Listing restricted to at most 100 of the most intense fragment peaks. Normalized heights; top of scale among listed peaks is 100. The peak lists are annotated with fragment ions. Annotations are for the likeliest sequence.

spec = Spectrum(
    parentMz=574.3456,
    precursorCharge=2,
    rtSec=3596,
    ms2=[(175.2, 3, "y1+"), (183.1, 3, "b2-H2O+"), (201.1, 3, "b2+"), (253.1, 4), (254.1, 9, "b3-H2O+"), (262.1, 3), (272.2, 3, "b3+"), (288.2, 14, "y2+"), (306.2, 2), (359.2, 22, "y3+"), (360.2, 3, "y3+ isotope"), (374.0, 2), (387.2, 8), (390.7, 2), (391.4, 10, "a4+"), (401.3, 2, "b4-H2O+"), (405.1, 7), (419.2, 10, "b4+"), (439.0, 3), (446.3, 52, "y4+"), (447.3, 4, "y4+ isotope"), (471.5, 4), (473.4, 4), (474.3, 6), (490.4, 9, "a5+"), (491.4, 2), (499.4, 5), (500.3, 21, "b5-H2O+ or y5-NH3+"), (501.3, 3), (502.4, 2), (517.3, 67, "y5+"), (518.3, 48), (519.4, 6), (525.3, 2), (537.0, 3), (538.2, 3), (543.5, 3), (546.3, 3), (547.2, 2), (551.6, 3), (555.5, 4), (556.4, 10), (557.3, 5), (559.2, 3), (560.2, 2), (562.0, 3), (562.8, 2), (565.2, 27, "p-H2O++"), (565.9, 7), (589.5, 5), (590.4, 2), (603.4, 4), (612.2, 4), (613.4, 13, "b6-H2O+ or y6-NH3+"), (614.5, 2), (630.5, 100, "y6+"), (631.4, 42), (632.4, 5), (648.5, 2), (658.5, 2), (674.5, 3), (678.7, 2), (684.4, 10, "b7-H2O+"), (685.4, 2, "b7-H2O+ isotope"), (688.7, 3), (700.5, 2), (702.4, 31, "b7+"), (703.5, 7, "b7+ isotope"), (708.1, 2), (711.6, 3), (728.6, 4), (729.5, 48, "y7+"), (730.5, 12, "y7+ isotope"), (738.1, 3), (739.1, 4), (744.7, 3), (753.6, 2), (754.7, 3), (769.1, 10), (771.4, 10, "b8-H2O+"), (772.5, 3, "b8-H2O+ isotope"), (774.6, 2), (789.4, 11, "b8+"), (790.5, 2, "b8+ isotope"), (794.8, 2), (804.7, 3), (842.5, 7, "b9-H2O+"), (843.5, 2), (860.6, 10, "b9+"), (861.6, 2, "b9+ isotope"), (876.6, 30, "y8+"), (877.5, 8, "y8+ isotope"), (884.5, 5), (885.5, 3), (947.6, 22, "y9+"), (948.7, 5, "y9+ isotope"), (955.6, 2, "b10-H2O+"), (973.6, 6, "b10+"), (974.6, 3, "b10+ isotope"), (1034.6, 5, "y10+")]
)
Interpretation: LSAFVLASALR
How sure: 0.99
Mods: none
Share of listed intensity explained: 67%
Bond coverage: 10 of 10
Neutral mass: 1146.677 Da
Order taken from the database: none

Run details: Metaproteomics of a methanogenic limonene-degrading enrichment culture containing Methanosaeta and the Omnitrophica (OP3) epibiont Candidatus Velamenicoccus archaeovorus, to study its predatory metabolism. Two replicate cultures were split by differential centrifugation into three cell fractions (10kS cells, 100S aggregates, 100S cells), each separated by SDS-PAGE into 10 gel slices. Recorded for this sample: run type: fraction series; organism: Methanosaeta and Candidatus Velamenicoccus archaeovorus (enrichment culture); material: cells; medium: methanogenic medium with limonene as carbon source; extract: 10 000 S pellet (10kS cells); fraction: gel slice 10. Proteolytic enzyme: trypsin. The instrument in this experiment was LTQ Orbitrap Velos; ions were fragmented by CID. Fragment tolerance: 0.5 m/z.